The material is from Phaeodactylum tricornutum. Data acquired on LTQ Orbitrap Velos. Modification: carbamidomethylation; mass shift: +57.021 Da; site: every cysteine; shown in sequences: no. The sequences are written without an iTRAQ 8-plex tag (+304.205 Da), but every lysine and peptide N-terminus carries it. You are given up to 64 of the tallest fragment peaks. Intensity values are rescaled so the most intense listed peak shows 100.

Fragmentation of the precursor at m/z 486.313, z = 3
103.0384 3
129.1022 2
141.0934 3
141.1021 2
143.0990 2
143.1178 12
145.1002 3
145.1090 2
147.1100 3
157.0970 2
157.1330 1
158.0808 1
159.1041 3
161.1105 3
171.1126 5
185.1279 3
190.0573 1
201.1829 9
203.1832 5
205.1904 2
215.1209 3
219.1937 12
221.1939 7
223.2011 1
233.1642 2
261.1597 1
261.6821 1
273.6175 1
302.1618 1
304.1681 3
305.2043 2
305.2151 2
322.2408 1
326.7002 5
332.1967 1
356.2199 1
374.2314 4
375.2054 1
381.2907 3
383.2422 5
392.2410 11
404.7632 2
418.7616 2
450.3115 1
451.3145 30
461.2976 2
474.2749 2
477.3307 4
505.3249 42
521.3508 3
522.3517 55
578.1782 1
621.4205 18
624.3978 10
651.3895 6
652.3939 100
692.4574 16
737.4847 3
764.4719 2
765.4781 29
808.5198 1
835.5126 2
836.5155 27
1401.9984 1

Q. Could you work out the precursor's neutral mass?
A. 1455.917 Da; that is (m/z − 1.00728) times 3.

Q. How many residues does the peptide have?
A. 8 residues.

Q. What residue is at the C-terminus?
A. Lysine, written K.

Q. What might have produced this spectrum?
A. SIFIAVAK
P(correct): 99%
Next best: none in contention

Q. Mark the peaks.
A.
m/z 143.1178: int AV-CO
m/z 157.1330: int IA-CO
m/z 171.1126: int AV
m/z 185.1279: int IA
m/z 233.1642: int IF-CO
m/z 261.1597: int IF
m/z 261.6821: y2++
m/z 305.2151: cleaved tag
m/z 332.1967: int FIA
m/z 392.2410: b1+
m/z 451.3145: y1+
m/z 477.3307: a2+
m/z 505.3249: b2+
m/z 522.3517: y2+
m/z 621.4205: y3+
m/z 624.3978: a3+
m/z 652.3939: b3+
m/z 692.4574: y4+
m/z 737.4847: a4+
m/z 765.4781: b4+
m/z 808.5198: a5+
m/z 836.5155: b5+

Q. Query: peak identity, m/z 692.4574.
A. The peak at m/z 692.4574 is assigned to y4+, which represents the last 4 residues (AVAK), charge 1+.

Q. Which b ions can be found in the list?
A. b1, b2, b3, b4 and b5.

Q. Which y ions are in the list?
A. y1, y2, y3 and y4.